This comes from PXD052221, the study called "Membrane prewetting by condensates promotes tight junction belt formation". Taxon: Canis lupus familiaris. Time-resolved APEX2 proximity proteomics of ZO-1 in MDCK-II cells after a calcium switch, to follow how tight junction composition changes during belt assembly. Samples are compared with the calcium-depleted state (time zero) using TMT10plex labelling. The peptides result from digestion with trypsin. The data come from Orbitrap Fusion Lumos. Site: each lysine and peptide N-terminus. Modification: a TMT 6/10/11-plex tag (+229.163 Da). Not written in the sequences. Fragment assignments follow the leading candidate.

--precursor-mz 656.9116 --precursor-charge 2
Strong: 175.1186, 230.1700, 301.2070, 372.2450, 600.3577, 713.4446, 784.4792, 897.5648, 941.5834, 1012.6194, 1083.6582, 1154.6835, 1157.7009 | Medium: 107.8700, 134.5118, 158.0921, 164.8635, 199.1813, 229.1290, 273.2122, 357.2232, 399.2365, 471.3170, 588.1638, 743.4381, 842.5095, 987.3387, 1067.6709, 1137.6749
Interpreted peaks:
mz,ion
784.48,b6
230.17,intact tag
1012.62,y10
897.56,b7
600.36,b4
175.12,y1
372.25,b2
713.44,b5
301.21,b1
941.58,y9
273.21,a1
842.51,y8
471.32,b3
158.09,y1-NH3
1067.67,b9
399.24,y4-NH3
229.13,y2-NH3
Rank 1: AAVELALLGAR
Confidence: 0.99
Elemental formula: C56[13C]4H106N15[15N]O16 | Error: +0.7 ppm | Backbone bonds with an ion: 9 of 10 | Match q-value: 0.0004 | Neutral mass: 1311.809 Da | Residues whose order the peaks leave open: L8-G9